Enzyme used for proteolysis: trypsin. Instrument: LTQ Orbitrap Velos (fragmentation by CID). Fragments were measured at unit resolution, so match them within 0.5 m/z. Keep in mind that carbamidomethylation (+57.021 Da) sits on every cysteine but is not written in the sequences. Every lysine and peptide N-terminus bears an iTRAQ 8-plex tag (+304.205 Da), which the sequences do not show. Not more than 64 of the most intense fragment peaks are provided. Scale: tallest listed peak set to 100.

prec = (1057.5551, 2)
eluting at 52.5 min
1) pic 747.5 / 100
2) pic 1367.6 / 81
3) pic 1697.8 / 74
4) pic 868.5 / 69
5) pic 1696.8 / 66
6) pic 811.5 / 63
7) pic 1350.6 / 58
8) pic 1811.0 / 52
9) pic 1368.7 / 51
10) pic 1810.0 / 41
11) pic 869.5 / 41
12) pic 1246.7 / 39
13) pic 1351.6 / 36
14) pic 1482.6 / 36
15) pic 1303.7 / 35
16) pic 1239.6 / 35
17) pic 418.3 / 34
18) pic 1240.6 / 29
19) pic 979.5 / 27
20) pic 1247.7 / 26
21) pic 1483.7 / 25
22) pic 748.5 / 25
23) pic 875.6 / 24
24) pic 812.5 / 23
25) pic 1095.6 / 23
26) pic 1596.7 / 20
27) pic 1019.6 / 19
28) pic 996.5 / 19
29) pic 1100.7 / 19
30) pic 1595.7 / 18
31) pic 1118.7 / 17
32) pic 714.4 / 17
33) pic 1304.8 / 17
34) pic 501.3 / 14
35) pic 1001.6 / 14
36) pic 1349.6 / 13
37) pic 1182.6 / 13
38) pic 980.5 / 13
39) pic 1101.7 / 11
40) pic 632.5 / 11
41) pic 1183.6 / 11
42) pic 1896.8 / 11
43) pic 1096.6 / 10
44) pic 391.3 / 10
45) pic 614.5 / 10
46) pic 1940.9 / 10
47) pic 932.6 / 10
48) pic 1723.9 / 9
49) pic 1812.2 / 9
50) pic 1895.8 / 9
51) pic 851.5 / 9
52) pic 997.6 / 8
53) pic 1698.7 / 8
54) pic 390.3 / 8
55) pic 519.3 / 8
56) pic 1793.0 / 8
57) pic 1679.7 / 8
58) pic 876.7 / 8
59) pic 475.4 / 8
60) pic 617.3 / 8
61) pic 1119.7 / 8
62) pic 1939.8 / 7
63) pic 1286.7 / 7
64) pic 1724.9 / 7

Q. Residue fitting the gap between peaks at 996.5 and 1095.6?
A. Observed 99.1, residue mass 99.1, matched to valine (V).

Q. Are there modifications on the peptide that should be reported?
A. Negative.

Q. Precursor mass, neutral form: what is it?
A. 2113.096 Da, from (m/z − 1.00728) × 2.

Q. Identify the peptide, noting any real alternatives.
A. LTLDQGSVQGPPPESER
Estimated confidence: 99%
Runners-up: none in contention

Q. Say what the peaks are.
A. y3+ 391.3, y5+ 617.3, y6+ 714.4, y7+ 811.5, y8+ 868.5, y9+ 996.5, y10+ 1095.6, y11+ 1182.6, y12+ 1239.6, y13+ 1367.6, y14+ 1482.6, y15+ 1595.7, y16+ 1696.8, b1+ 418.3, b2+ 519.3, b3+ 632.5, b4+ 747.5, b5+ 875.6, b6+ 932.6, b7+ 1019.6, b8+ 1118.7, b9+ 1246.7, b10+ 1303.7, b14+ 1723.9, b15+ 1811.0, y9-NH3+ 979.5, y13-H2O+ 1349.6, y13-NH3+ 1350.6, y16-NH3+ 1679.7, b2-H2O+ 501.3, b3-H2O+ 614.5, b7-H2O+ 1001.6, b8-H2O+ 1100.7, b10-NH3+ 1286.7, b15-H2O+ 1793.0, a1+ 390.3, b4+ isotope 748.5, y7+ isotope 812.5, y8+ isotope 869.5, b5+ isotope 876.7, y9-NH3+ isotope 980.5, y9+ isotope 997.6, y10+ isotope 1096.6, b8-H2O+ isotope 1101.7, b8+ isotope 1119.7, y11+ isotope 1183.6, y12+ isotope 1240.6, b9+ isotope 1247.7, b10+ isotope 1304.8, y13-NH3+ isotope 1351.6, y13+ isotope 1368.7, y14+ isotope 1483.7, y15+ isotope 1596.7, y16+ isotope 1697.8, b14+ isotope 1724.9, b15+ isotope 1812.2

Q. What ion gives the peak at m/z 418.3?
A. That's b1+ at m/z 418.3, in other words the first residue (L), charge 1+.

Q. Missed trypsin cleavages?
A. No site was missed.

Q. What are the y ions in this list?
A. y3, y5, y6, y7, y8, y9, y10, y11, y12, y13, y14, y15 and y16.